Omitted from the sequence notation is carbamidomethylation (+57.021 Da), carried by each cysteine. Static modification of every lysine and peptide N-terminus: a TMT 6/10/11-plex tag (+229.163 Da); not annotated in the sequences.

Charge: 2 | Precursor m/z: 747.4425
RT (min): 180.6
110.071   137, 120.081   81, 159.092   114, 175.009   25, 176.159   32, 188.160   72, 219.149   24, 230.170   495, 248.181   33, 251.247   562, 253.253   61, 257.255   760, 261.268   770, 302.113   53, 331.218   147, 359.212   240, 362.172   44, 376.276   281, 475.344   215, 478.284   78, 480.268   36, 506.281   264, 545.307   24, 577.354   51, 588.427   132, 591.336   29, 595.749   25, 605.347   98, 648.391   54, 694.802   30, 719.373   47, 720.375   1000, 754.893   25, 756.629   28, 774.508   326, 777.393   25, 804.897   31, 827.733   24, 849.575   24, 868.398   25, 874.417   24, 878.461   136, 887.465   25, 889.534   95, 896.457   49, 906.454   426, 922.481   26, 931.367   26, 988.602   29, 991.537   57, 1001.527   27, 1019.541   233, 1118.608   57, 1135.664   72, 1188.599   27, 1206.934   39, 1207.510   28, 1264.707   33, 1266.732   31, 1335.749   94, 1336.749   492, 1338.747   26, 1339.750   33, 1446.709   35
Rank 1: EFVDWIVK
Match confidence: very strong
Error: +0.6 ppm
Share of listed intensity explained: 55%
Bonds covered: 7 of 7
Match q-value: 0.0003
Protein: DEP domain-containing protein (MGAL_10B033962, A0A8B6E0F9)
Location: 198-205
Observed mass: 1492.870 Da
Stretches of unproven order: none
Identified fragments: 120.081 [F immonium]; 159.092 [W immonium]; 230.170 [whole tag]; 302.113 [int(DW)]; 331.218 [a(1)]; 359.212 [b(1)]; 362.172 [int(FVD)]; 376.276 [y(1)]; 475.344 [y(2)]; 478.284 [a(2)]; 506.281 [b(2)]; 577.354 [a(3)]; 588.427 [y(3)]; 605.347 [b(3)]; 720.375 [b(4)]; 774.508 [y(4)]; 878.461 [a(5)]; 889.534 [y(5)]; 906.454 [b(5)]; 988.602 [y(6)]; 991.537 [a(6)]; 1001.527 [b(6)-18]; 1019.541 [b(6)]; 1118.608 [b(7)]; 1135.664 [y(7)]

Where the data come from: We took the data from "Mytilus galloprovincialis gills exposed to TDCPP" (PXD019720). Sample: Mytilus galloprovincialis. Recorded for this sample: run type: fraction series; material: gills; mixed conditions: control, solvent control (acetone) and TDCPP 10 µg/L at 7 and 28 days; extract: high pH reversed-phase peptide fraction; fraction: fraction 6. enzyme=trypsin. These spectra were measured on LTQ Orbitrap Elite.